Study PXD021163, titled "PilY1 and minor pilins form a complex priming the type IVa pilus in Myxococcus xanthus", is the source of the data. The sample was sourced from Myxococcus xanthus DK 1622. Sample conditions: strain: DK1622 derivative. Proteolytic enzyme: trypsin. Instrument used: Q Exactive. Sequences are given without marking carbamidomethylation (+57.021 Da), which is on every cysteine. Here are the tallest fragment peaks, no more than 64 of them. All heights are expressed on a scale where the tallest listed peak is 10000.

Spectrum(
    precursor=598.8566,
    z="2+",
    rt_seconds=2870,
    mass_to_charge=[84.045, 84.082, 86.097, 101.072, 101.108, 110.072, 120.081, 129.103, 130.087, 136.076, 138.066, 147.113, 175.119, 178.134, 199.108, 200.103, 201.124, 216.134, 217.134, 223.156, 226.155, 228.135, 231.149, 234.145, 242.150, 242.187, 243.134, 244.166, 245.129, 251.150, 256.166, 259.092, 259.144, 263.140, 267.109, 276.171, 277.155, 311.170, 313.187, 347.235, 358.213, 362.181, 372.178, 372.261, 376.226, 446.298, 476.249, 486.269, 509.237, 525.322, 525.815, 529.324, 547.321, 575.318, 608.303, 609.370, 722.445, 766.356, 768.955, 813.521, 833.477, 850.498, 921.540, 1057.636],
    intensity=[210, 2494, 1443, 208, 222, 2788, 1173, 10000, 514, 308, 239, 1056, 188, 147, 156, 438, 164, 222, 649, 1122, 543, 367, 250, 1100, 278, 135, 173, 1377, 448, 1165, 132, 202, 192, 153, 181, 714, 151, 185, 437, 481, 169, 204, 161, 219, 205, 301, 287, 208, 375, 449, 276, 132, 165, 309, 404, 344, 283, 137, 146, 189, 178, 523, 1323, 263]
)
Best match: FKAQIYVLSK (99%)
PTMs: none | Monoisotopic mass: 1195.6965 Da | Backbone bonds with an ion: 6 of 9 | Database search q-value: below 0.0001 | Residues the ladder does not order: A3-Q4, I5-Y6, V7-L8
Labelled peaks:
- 147.113: y1
- 234.145: y2
- 446.298: y4
- 722.445: y6
- 921.540: y8
- 525.322: y9 2+
- 276.171: b2
- 129.103: y1-H2O
- 130.087: y1-NH3
- 216.134: y2-H2O
- 833.477: y7-NH3
- 259.144: b2-NH3
- 313.187: internal AQI
- 376.226: internal IYV
- 476.249: internal AQIY
- 84.045: immonium Q-NH3
- 84.082: immonium K-NH3
- 86.097: immonium L/I
- 101.072: immonium Q
- 101.108: immonium K
- 120.081: immonium F
- 136.076: immonium Y